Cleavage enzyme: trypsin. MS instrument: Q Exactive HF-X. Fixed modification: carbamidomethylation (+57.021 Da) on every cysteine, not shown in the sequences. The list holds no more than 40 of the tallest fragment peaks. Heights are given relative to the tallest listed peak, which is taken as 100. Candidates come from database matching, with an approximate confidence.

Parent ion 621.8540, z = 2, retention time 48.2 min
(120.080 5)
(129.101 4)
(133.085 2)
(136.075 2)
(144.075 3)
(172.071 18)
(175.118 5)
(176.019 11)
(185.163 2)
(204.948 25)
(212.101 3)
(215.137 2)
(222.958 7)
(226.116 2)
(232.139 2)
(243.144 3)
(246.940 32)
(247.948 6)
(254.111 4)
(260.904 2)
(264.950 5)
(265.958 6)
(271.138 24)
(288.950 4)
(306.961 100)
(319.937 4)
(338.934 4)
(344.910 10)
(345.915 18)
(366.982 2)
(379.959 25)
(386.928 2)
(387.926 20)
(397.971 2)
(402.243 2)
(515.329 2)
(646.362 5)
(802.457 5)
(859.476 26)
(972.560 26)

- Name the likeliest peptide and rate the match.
  NGVIGGVMLGLGR (0.99)

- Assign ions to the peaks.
  144.075 is a2, 172.071 is b2, 175.118 is y1, 232.139 is y2, 243.144 is a3, 254.111 is b3-NH3, 271.138 is b3, 402.243 is y4, 515.329 is y5, 646.362 is y6, 802.457 is y8, 859.476 is y9, 972.560 is y10

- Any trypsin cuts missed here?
  No missed sites.

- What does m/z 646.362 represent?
  The peak at m/z 646.362 belongs to y6, i.e. the last 6 residues (MLGLGR), charge 1+.